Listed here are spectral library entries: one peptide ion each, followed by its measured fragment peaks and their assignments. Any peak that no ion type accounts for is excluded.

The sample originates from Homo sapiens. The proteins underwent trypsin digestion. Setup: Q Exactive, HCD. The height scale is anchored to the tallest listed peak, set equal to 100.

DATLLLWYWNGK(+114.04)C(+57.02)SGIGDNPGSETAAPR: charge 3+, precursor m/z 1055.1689
136.076  30 [Imm-Y],
159.077  10 [a2],
159.092  19 [Imm-W],
175.119  25 [y1],
187.072  18 [b2],
187.144  8 [internal TL-CO],
197.129  10 [internal TL-H2O],
199.181  10 [internal LL-CO],
215.139  13 [internal TL],
227.176  17 [internal LL],
242.114  9 [internal PGS],
255.146  10 [y2-NH3],
270.109  78 [b3-H2O],
272.172  85 [y2],
288.120  69 [b3],
300.171  13 [internal LW],
310.213  8 [internal TLL-H2O],
322.156  12 [internal WY-CO],
328.223  11 [internal TLL],
343.210  38 [y3],
350.151  12 [internal WY],
373.209  9 [a4],
383.193  94 [b4-H2O],
399.261  10 [internal ATLL],
401.204  63 [b4],
414.211  8 [internal NGK(+114.04)],
414.246  19 [y4],
443.225  21 [y9++],
486.294  16 [a5],
496.278  34 [b5-H2O],
514.289  67 [b5],
609.362  25 [b6-H2O],
627.373  24 [b6],
644.338  14 [y6],
731.371  15 [y7],
788.392  16 [y8],
813.453  10 [b7],
885.445  100 [y9],
999.489  35 [y10],
1094.499  7 [y20++],
1114.516  10 [y11],
1171.537  56 [y12],
1341.645  11 [y14],
1428.674  14 [y15],
1588.708  14 [y16]
Confidence: confident

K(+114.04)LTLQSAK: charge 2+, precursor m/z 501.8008
101.072  20 [Imm-Q],
129.103  100 [y1-H2O],
130.087  30 [y1-NH3],
147.113  57 [y1],
201.123  13 [y2-NH3],
218.150  15 [y2],
305.182  20 [y3],
328.235  20 [a2],
356.229  31 [b2],
416.215  8 [y4-NH3],
433.241  12 [y4],
546.324  17 [y5],
647.375  92 [y6],
760.454  19 [y7]
Confidence: confident

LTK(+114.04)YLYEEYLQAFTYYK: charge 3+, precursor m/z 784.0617
101.072  8 [Imm-Q],
102.056  12 [Imm-E],
120.081  24 [Imm-F],
129.103  13 [y1-H2O],
130.087  9 [y1-NH3],
136.076  100 [Imm-Y],
147.113  14 [y1],
187.145  6 [a2],
191.118  4 [internal AF-CO],
197.129  3 [b2-H2O],
200.103  4 [internal QA],
215.140  7 [b2],
219.113  4 [internal AF],
237.124  3 [y3++],
241.083  3 [internal EE-H2O],
242.150  10 [internal LQ],
247.108  4 [internal TY-H2O],
249.124  3 [internal FT],
249.160  13 [internal YL-CO],
259.093  6 [internal EE],
265.119  11 [internal TY],
277.155  9 [internal YL],
292.167  3 [y2-H2O],
293.114  11 [internal YE],
302.151  5 [internal AFT-H2O],
310.177  19 [y2],
320.161  3 [internal AFT],
406.208  3 [internal K(+114.04)Y],
422.157  6 [internal YEE],
451.725  5 [y7-H2O++],
457.277  3 [b3],
473.241  13 [y3],
519.294  5 [internal K(+114.04)YL],
574.290  11 [y4],
620.342  4 [b4],
721.356  12 [y5],
733.425  6 [b5],
792.395  19 [y6],
896.497  3 [b6],
902.444  3 [y7-H2O],
903.429  10 [y7-NH3],
920.454  13 [y7],
1025.539  3 [b7],
1033.540  7 [y8],
1154.576  5 [b8]
Confidence: confident

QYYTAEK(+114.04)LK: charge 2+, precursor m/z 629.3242
101.072  11 [a1],
129.103  30 [y1-H2O],
130.087  24 [y1-NH3],
136.076  100 [Imm-Y],
147.113  33 [y1],
155.082  4 [internal TA-H2O],
173.092  4 [internal TA],
237.124  7 [internal YT-CO],
247.108  43 [internal YT-H2O],
260.197  11 [y2],
264.135  36 [a2],
265.119  6 [internal YT],
274.119  27 [b2-H2O],
275.104  5 [b2-NH3],
292.130  15 [b2],
344.194  13 [internal EK(+114.04)-CO],
354.179  5 [internal EK(+114.04)-H2O],
356.229  9 [internal K(+114.04)L],
372.188  6 [internal EK(+114.04)],
437.184  5 [b3-H2O],
438.166  6 [b3-NH3],
443.226  7 [internal AEK(+114.04)],
502.335  17 [y3],
539.213  5 [b4-NH3],
544.273  5 [internal TAEK(+114.04)],
556.308  5 [internal AEK(+114.04)L],
613.368  5 [y4-H2O],
620.324  45 [parent-H2O++],
631.377  15 [y4],
702.415  25 [y5],
803.463  33 [y6],
966.527  35 [y7]
Confidence: fairly confident